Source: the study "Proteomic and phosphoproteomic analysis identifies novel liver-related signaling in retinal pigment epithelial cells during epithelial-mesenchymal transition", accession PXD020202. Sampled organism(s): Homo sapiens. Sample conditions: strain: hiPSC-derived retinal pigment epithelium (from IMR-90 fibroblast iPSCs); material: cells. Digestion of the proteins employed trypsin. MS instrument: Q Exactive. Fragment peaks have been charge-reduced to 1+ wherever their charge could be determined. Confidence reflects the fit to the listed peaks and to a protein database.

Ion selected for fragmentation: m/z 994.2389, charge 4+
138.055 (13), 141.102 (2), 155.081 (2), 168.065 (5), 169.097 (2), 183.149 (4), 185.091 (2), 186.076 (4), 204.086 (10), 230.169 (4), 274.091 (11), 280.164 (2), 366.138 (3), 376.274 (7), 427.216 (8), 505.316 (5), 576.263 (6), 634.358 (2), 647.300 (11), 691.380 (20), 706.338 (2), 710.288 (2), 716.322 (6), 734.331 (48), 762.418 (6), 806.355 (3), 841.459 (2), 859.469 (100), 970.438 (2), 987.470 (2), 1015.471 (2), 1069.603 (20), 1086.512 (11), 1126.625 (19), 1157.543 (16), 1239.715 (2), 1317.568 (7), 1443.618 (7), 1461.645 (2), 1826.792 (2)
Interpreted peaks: 141.10 [int. PA-CO], 155.08 [int. GP], 169.10 [int. PA], 185.09 [int. SP], 230.17 [tag ion], 376.27 [y1], 427.22 [int. PSLE], 505.32 [y2], 576.26 [b3], 634.36 [y3], 647.30 [b4], 691.38 [y4], 706.34 [a5], 716.32 [b5-H2O], 734.33 [b5], 762.42 [y5], 841.46 [y6-H2O], 859.47 [y6], 987.47 [a8], 1015.47 [b8], 1069.60 [y8], 1086.51 [b9], 1126.63 [y9], 1157.54 [b10], 1239.72 [y10], 1317.57 [b11], 1443.62 [b13-H3PO4], 1826.79 [b17-H3PO4]
Likeliest peptide: (+229.16)-C(+57.02)GEASPPSAAC(+57.02)GS(+79.97)PASQLVATPSLELGPIPAGEEK(+229.16)
Certainty: 85%
Alternative assignments: (+229.16)-C(+57.02)GEASPPSAAC(+57.02)GSPAS(+79.97)QLVATPSLELGPIPAGEEK(+229.16) (5%)
The doubt is over which residue is modified.
Modified residues: a TMT 6/10/11-plex tag on the N-terminus, carbamidomethylation on C1, carbamidomethylation on C11, phosphorylation on S13 and a TMT 6/10/11-plex tag on K35; Molecular formula: C161[13C]8H276N41[15N]2O60PS2; Calculated monoisotopic mass: 3972.9256 Da; Mass error: +0.2 ppm; Intensity explained: 84%; Protein's organism: Homo sapiens; Measured neutral mass: 3972.926 Da; Order not fixed by the main ion series: C1-E3, P6-S8, G12-E25, P28-I29